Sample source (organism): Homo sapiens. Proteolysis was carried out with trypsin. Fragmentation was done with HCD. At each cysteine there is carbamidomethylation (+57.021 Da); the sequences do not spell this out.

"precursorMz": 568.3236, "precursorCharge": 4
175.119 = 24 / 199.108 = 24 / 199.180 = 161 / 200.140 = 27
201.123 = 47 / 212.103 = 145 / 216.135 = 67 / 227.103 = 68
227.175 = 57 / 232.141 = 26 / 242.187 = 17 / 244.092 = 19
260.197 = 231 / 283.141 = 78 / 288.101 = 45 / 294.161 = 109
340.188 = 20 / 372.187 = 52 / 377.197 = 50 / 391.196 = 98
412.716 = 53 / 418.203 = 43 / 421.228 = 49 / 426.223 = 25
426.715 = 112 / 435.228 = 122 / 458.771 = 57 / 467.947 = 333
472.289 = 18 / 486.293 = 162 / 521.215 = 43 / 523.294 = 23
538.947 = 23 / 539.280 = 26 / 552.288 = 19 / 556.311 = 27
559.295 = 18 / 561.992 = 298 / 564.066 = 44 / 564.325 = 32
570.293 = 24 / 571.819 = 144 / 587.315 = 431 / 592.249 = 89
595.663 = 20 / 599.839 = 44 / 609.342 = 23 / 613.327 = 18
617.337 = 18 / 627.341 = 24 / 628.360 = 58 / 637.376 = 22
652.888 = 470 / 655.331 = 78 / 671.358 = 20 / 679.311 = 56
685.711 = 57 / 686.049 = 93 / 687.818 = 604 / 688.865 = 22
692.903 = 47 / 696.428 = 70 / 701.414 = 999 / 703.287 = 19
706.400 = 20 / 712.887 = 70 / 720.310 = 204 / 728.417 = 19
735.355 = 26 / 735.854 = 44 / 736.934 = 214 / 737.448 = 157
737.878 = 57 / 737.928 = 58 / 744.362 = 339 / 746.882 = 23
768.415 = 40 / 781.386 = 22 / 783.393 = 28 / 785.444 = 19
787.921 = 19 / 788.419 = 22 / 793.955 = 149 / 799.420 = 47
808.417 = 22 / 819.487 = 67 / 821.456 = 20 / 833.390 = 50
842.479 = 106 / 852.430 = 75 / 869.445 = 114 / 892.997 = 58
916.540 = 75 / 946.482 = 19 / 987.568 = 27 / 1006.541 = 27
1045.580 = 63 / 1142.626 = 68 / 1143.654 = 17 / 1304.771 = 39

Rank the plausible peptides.
SKKQDPNAPPQNRIPLPELK [very high]

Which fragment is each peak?
199.11 b2-17
212.10 int(PN)
216.14 b2
227.10 int(PE)
242.19 y2-18
244.09 int(QD)
260.20 y2
283.14 int(PNA)
294.16 b5^2
340.19 int(LPE)
372.19 int(KQD)
391.20 b7-17^2
426.22 b8-18^2
426.72 b8-17^2
435.23 b8^2
467.95 y12^3
472.29 b4
486.29 y4
561.99 y15^3
564.07 parent-17^4
570.29 b5-17
587.32 b5
595.66 b16^3
652.89 y11^2
685.71 y18^3
686.05 y18^3 M+1
692.90 y12-17^2
696.43 y6
701.41 y12^2
706.40 int(PPQNRI)
728.42 y19^3
736.93 y13^2
781.39 b7-17
785.44 y14-17^2
787.92 b14^2
788.42 b14^2 M+1
793.96 y14^2
842.48 y15^2
852.43 b8-17
869.45 b8
893.00 b16^2
1304.77 y11

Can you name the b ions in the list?
b2, b4, b5, b8, b14 and b16.

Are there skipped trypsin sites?
It contains 3, located after K2, K3 and R13.

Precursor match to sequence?
Taking 568.3208 as the calculated m/z, the error equals +4.9 ppm.

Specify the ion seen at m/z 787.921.
m/z: 787.921 | Ion: b14^2 | Description: the first 14 residues (SKKQDPNAPPQNRI), charge 2+